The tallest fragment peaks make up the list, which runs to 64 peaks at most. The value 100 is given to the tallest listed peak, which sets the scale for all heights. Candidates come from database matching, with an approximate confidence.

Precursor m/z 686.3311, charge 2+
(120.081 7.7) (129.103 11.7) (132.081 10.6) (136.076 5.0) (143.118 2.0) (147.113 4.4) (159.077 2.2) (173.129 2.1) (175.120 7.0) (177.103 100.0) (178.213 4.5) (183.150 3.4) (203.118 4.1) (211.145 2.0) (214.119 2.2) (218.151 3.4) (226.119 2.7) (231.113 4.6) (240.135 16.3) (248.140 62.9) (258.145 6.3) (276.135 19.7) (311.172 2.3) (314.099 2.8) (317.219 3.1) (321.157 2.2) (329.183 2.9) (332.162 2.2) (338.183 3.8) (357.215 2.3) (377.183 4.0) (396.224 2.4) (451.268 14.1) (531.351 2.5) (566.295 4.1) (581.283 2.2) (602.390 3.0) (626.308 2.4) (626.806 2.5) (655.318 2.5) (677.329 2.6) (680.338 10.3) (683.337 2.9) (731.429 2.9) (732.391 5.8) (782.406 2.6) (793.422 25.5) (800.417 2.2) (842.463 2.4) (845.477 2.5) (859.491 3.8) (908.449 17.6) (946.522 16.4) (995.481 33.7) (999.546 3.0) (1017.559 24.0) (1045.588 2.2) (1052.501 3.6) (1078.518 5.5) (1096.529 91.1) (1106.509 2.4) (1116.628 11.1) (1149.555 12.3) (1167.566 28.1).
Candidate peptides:
  [+42.0106]-LKNT[+79.9663]LTM[+15.9949]REK (very high, 99%)
Theoretical neutral mass: 1370.6629 Da; Bond coverage: 4 of 9; Precursor neutral mass: 1370.648 Da; Residues whose order the peaks leave open: L1-T4, T6-R8
Interpreted peaks:
b8: 1096.529
y6: 793.422
y1-H2O: 129.103
y5: 680.338
y2-H2O: 258.145
b8-H2O: 1078.518
y1: 147.113
parent-H2O++: 677.329
b7-H3PO4: 842.463
y5-NH3++: 332.162

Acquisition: Sample from Borreliella burgdorferi. Conditions of this sample: run type: fraction series; strain: B31-5A4; extract: total proteome, high pH reversed-phase fractionation; fraction: fraction 13.